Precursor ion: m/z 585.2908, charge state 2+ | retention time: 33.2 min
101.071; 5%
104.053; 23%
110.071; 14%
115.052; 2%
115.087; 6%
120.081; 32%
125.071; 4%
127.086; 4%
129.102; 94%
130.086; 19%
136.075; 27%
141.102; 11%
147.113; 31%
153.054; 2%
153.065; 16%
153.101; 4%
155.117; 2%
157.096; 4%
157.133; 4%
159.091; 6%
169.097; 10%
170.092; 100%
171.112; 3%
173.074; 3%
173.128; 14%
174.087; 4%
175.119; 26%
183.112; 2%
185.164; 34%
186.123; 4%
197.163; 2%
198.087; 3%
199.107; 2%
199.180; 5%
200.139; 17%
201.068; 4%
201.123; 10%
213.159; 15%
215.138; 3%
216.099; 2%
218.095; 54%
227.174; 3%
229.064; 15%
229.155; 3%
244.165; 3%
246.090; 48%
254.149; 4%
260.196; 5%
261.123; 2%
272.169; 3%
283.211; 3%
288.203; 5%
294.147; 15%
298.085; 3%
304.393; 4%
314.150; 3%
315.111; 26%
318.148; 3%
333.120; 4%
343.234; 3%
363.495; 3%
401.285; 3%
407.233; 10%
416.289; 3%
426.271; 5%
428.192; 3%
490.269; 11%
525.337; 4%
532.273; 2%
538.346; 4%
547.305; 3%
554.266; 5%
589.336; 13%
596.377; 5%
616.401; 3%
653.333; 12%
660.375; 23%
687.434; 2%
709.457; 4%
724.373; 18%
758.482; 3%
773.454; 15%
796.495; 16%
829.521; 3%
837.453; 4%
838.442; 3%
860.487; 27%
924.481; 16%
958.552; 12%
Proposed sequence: NMSLAVM[Oxidation]LM[Oxidation]K (0.99)
Precursor mass error: +1.4 ppm | Explained intensity: 48% | Bond coverage: 8 of 9 | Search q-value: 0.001 | Observed mass: 1168.567 Da
Peaks accounted for:
- 104.053: immonium M
- 129.102: y1-H2O
- 130.086: y1-NH3
- 147.113: y1
- 218.095: a2
- 229.064: b2-NH3
- 246.090: b2
- 294.147: y2
- 315.111: b3-H2O
- 318.148: int AVM[Oxidation]
- 333.120: b3
- 343.234: y3-CH4SO
- 407.233: y3
- 428.192: b4-H2O
- 490.269: y4-CH4SO
- 554.266: y4
- 589.336: y5-CH4SO
- 653.333: y5
- 660.375: y6-CH4SO
- 724.373: y6
- 773.454: y7-CH4SO
- 837.453: y7
- 860.487: y8-CH4SO
- 924.481: y8

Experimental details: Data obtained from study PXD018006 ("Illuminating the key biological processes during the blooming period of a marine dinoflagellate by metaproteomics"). Source species: Prorocentrum donghaiense. The sample: material: cells (field phytoplankton); setting: coastal sea, dinoflagellate bloom area; extract: tryptic peptides, high-pH reversed-phase fraction. The protein sample was treated with trypsin for digestion. Instrument: Q Exactive HF; fragmentation: HCD.